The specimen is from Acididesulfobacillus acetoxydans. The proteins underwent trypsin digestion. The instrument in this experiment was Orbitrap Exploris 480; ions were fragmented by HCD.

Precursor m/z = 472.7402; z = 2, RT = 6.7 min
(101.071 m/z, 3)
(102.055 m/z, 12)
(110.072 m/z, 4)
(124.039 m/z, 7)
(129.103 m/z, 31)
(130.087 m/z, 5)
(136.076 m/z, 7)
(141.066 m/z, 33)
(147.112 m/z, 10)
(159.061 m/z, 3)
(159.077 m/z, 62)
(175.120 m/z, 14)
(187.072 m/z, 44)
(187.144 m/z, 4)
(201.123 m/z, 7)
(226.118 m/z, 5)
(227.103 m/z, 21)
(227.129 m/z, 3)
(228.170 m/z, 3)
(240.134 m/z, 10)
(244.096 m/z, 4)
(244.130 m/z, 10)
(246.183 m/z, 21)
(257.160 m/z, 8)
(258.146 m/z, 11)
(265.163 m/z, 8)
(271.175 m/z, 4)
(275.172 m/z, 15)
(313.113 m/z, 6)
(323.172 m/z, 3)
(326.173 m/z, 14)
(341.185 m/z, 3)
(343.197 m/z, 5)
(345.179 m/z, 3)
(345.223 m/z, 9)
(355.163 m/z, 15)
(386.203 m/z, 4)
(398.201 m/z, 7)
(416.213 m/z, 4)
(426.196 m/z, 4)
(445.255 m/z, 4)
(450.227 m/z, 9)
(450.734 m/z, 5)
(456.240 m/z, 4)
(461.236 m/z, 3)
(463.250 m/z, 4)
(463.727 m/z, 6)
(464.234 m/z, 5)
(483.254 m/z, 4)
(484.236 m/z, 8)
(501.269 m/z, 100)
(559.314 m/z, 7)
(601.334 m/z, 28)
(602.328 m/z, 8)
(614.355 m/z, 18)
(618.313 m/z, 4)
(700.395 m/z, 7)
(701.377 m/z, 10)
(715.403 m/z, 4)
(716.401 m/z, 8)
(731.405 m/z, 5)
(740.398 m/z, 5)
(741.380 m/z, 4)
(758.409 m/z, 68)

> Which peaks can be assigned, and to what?
101.071 is imm. Q; 102.055 is imm. E; 129.103 is y1-H2O; 130.087 is y1-NH3; 147.112 is y1; 159.077 is a2; 187.072 is b2; 201.123 is int SL; 227.103 is int PE; 244.096 is b3; 257.160 is y2-H2O; 258.146 is y2-NH3; 275.172 is y2; 313.113 is b4-H2O; 355.163 is int PEQ; 386.203 is y3-H2O; 426.196 is b5-H2O; 463.727 is precursor-H2O++; 483.254 is y4-H2O; 484.236 is y4-NH3; 501.269 is y4; 614.355 is y5; 701.377 is y6; 740.398 is y7-H2O; 741.380 is y7-NH3; 758.409 is y7

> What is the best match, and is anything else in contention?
{"GEGSLPEQK": "confident"}

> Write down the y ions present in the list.
y1, y2, y4, y5, y6 and y7.

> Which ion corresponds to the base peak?
At m/z 501.269 the ion is y4, which denotes the last 4 residues (PEQK), charge 1+.

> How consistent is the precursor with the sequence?
With a calculated m/z of 472.7378, the error comes to +5.0 ppm.